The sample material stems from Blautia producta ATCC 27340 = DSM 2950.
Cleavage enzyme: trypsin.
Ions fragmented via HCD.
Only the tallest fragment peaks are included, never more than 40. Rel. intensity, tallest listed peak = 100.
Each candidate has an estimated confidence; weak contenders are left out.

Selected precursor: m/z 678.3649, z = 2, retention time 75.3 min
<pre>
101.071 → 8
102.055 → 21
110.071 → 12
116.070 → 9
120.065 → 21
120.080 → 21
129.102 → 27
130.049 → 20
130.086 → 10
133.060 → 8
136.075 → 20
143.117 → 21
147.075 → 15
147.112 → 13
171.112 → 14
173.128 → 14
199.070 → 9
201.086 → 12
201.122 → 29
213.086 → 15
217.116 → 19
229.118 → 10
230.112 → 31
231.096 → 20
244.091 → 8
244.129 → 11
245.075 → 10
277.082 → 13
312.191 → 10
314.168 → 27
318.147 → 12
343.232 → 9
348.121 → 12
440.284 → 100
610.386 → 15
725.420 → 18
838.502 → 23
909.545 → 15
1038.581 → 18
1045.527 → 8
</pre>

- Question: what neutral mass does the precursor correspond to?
  1354.715 Da [(m/z − 1.00728) × 2].

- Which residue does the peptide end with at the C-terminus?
  The residue is lysine (K).

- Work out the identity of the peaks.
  {"147.112": "y1", "343.232": "y3", "440.284": "y4", "610.386": "y6", "725.420": "y7", "838.502": "y8", "909.545": "y9", "1038.581": "y10", "171.112": "b2", "318.147": "b3", "129.102": "y1-H2O", "130.086": "y1-NH3", "143.117": "a2", "314.168": "int. EAL", "348.121": "int. M[+15.9949]EA", "102.055": "immonium E"}

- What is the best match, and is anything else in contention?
  #1 AVM[+15.9949]EALDGLPPVK | almost certain